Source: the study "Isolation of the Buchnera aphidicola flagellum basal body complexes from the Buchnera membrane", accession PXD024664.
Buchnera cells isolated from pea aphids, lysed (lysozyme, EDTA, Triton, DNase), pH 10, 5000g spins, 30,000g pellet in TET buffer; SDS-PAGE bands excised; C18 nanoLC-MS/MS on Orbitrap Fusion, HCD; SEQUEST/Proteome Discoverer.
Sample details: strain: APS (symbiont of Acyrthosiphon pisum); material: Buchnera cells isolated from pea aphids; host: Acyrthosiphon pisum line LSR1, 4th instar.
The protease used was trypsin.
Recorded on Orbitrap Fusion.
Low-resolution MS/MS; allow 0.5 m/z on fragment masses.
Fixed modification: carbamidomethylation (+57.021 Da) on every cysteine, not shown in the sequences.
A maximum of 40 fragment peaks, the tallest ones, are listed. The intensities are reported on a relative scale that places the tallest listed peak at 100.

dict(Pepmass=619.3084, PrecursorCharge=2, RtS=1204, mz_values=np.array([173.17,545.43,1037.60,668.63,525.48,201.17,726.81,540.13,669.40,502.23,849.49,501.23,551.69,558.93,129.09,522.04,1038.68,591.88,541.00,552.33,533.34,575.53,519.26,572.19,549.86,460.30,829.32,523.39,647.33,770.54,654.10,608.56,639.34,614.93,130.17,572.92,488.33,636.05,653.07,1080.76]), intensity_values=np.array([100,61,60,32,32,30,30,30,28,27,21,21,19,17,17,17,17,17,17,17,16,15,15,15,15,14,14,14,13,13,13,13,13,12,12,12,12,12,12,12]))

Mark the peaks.
129.09 → y(1)-H2O
173.17 → a(2)
201.17 → b(2)
501.23 → y(4)-H2O
502.23 → y(4)-NH3
519.26 → y(4)
647.33 → y(5)
849.49 → y(7)
1037.60 → y(9)
1038.68 → y(9) iso1

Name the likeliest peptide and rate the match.
SISTSDQMLQK (confidence 0.99)

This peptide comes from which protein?
Flagellar basal-body rod protein FlgG (flgG, P57424), residues 246 to 256.